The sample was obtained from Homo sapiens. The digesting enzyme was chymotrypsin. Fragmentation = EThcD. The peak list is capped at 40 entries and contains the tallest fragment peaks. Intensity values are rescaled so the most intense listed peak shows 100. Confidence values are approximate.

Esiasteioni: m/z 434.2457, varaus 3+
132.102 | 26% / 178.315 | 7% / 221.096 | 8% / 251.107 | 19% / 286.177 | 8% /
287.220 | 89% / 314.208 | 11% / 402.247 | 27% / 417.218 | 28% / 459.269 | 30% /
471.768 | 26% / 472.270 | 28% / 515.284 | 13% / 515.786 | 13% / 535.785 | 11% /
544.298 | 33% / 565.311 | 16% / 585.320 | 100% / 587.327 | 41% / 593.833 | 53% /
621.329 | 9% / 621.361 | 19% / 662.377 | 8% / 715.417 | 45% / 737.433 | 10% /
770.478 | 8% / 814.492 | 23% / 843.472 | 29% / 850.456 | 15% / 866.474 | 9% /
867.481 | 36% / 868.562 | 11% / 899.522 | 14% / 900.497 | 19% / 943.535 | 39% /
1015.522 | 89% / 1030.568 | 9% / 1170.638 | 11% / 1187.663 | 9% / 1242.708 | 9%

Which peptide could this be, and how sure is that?
  LRDGQKVESGVL, almost certain, 99%

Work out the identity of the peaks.
- 132.102: y1
- 843.472: z8
- 900.497: z9
- 1015.522: z10
- 535.785: b10 2+
- 585.320: b11 2+
- 287.220: c2
- 402.247: c3
- 459.269: c4
- 587.327: c5
- 715.417: c6
- 814.492: c7
- 943.535: c8
- 472.270: c8 2+
- 1030.568: c9
- 515.786: c9 2+
- 544.298: c10 2+
- 593.833: c11 2+

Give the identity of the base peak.
The identity of the m/z 585.320 peak is b11 2+: the first 11 residues (LRDGQKVESGV), charge 2+.

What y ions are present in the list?
y1.